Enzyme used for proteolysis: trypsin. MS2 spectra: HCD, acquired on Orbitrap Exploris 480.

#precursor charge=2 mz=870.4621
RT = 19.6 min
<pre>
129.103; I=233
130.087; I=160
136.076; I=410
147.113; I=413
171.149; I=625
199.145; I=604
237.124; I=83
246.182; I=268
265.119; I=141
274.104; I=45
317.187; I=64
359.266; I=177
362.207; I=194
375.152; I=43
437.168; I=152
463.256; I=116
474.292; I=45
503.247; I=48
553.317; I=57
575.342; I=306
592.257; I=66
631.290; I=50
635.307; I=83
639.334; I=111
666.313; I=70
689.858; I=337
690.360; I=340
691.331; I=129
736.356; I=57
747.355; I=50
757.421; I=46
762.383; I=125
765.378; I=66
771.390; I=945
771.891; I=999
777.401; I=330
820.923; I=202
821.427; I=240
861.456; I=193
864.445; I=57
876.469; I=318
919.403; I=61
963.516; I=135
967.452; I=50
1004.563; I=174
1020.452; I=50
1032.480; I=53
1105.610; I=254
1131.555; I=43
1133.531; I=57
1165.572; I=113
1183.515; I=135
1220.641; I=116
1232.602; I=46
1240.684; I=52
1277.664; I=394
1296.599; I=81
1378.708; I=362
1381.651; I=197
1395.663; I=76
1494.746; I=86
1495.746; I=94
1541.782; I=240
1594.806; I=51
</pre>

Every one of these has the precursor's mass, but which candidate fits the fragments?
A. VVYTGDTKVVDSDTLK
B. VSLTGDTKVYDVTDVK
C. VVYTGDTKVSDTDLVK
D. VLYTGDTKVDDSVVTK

VVYTGDTKVSDTDLVK, labeled C. The b and y ions that match come to 21 for A, 6 for B, 28 for C and 2 for D.

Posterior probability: 99%
Identified fragments:
771.891	y14²⁺ isotope
771.390	y14²⁺
171.149	a2
199.145	b2
147.113	y1
136.076	Imm-Y
1277.664	y12
1378.708	y13
690.360	y13²⁺ isotope
689.858	y13²⁺
777.401	y7
876.469	y8
575.342	y5
246.182	y2
1105.610	y10
821.427	y15²⁺ isotope
1541.782	y14
129.103	y1-H2O
820.923	y15²⁺
1381.651	b13
362.207	b3
861.456	prec-H2O²⁺
359.266	y3
1004.563	y9
130.087	y1-NH3
437.168	int(YTGD)
265.119	int(YT)
963.516	b9
691.331	b13²⁺
762.383	y14-H2O²⁺
1220.641	y11
463.256	b4
1165.572	b11
639.334	y12²⁺
1495.746	b14 isotope
1494.746	b14
237.124	int(YT-CO)
635.307	b6
864.445	b8
736.356	b7
274.104	int(TGD)
474.292	y4
375.152	int(TGDT)